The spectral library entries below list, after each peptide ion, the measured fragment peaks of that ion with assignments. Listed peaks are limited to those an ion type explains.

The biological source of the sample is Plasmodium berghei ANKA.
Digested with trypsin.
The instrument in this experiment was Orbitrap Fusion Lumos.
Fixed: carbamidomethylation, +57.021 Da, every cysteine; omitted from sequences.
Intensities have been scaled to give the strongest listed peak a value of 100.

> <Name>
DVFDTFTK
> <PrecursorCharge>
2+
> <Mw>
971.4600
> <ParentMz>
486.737
[120.081, 18] [F immonium] [129.103, 5] [y1-H2O] [130.087, 1] [y1-NH3]
[147.113, 5] [y1] [187.108, 100] [a2] [215.104, 12] [b2]
[221.129, 2] [internal-TF-CO] [230.151, 3] [y2-H2O] [248.162, 13] [y2]
[249.124, 3] [internal-TF] [263.104, 6] [internal-FD] [346.142, 6] [internal-FDT-H2O]
[364.152, 6] [internal-FDT] [370.685, 1] [y6-H2O++] [395.230, 6] [y3]
[465.200, 1] [internal-DTFT] [496.279, 13] [y4] [593.296, 1] [y5-H2O]
[611.306, 14] [y5] [740.364, 4] [y6-H2O] [758.375, 44] [y6]
Estimated confidence: firm

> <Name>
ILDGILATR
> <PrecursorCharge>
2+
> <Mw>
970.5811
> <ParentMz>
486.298
[175.119, 6] [y1] [199.181, 53] [a2] [227.176, 21] [b2]
[286.141, 6] [internal-LDG] [347.203, 8] [y3] [460.289, 19] [y4]
[630.396, 34] [y6] [745.423, 100] [y7] [858.508, 34] [y8]
Estimated confidence: firm

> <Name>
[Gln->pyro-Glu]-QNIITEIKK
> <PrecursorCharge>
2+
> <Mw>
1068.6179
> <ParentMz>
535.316
[129.103, 31] [y1-H2O] [130.086, 5] [y1-NH3] [147.113, 15] [y1]
[226.083, 14] [b2] [231.098, 13] [internal-TE] [242.187, 14] [internal-IK]
[275.209, 25] [y2] [311.173, 56] [a3] [339.167, 40] [b3]
[344.183, 11] [internal-ITE] [388.293, 17] [y3] [424.257, 17] [a4]
[452.254, 6] [b4] [517.336, 18] [y4] [526.313, 6] [parent-H2O++]
[526.814, 8] [parent-H2O++ iso1] [618.384, 100] [y5] [731.469, 62] [y6]
Estimated confidence: firm

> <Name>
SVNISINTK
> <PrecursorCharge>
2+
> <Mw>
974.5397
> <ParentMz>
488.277
[129.102, 36] [y1-H2O] [147.113, 21] [y1] [159.113, 100] [a2]
[187.108, 23] [b2] [362.204, 25] [y3] [562.321, 37] [y5]
[789.451, 60] [y7]
Estimated confidence: good